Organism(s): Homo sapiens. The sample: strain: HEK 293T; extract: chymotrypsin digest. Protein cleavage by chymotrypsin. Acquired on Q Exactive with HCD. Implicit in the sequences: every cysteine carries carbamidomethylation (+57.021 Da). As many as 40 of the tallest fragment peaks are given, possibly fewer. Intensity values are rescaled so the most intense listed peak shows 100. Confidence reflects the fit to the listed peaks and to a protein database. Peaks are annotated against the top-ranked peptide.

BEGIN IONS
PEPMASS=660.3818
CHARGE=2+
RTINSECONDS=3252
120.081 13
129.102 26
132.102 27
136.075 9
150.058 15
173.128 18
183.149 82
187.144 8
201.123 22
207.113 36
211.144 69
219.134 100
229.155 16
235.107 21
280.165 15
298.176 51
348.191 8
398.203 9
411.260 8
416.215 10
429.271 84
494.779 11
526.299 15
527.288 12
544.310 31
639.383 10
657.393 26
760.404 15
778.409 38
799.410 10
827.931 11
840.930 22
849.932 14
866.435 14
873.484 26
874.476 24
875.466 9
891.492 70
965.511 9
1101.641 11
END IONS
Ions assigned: y1+ +L 132.102 | y2+ +S 219.134 | y4+ +PI 429.271 | b2+ +SF 235.107 | b3+ +L 348.191 | b7+ 778.409 | b8+ +L 891.492 | b9++ +P 494.779 | y2-H2O+ 201.123 | y4-H2O+ 411.260 | b7-H2O+ 760.404 | b8-H2O+ 873.484 | a2+ 207.113 | int(LP-CO) 183.149 | int(LP) 211.144 | int(PIS-H2O) 280.165 | int(PIS) 298.176 | int(SNTL) 416.215 | immonium F 120.081
What it could be:
  SFLKSNTLPISL [99%]
Modified residues: none; Explained intensity: 69%; Bond coverage: 7 of 11; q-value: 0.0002; Organism: Homo sapiens; Residues the ladder does not order: S1-F2, K4-T7